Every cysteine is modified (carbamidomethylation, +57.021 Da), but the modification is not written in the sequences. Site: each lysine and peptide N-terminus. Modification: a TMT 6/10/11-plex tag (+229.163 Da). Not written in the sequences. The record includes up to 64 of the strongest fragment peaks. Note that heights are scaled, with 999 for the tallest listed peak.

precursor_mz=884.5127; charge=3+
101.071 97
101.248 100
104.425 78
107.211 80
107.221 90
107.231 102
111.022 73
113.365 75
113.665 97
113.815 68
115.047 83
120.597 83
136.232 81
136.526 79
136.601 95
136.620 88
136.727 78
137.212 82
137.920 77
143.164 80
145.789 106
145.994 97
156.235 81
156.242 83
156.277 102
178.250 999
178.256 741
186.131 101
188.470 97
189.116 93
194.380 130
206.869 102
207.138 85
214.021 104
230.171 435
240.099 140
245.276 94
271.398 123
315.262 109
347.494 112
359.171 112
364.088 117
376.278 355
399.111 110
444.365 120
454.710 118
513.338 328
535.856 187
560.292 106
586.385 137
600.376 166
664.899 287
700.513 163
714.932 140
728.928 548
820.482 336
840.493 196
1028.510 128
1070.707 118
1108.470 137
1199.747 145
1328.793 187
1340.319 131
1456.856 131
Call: LKLEQEEQVQQAQQHK - high, 99%
Mods: only the fixed ones | Molecular formula: C107[13C]12H198N29[15N]3O35 | Calculated monoisotopic mass: 2650.5011 Da | Mass error: +5.7 ppm | Share of listed intensity explained: 34% | Bond coverage: 8 of 15 | Species: Desulfitobacterium hafniense
Marked peaks: 376.278 (y1), 513.338 (y2), 840.493 (y5), 700.513 (b2), 1070.707 (b5), 535.856 (b5^2), 1199.747 (b6), 600.376 (b6^2), 1328.793 (b7), 664.899 (b7^2), 1456.856 (b8), 728.928 (b8^2), 315.262 (a1), 101.071 (Q immonium), 230.171 (tag ion)

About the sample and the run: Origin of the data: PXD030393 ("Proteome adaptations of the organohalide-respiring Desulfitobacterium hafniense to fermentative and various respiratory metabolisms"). Species sampled: Desulfitobacterium hafniense DCB-2. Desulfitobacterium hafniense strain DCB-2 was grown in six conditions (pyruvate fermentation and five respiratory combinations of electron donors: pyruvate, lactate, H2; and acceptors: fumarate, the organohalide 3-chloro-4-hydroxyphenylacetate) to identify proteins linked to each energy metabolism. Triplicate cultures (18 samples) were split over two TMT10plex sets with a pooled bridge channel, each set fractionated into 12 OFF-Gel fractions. Experimental condition: strain: DCB-2; material: cells; extract: OFF-Gel peptide fraction; fraction: 06. The peptides result from digestion with trypsin. Instrument and fragmentation method: Orbitrap Fusion Lumos, HCD.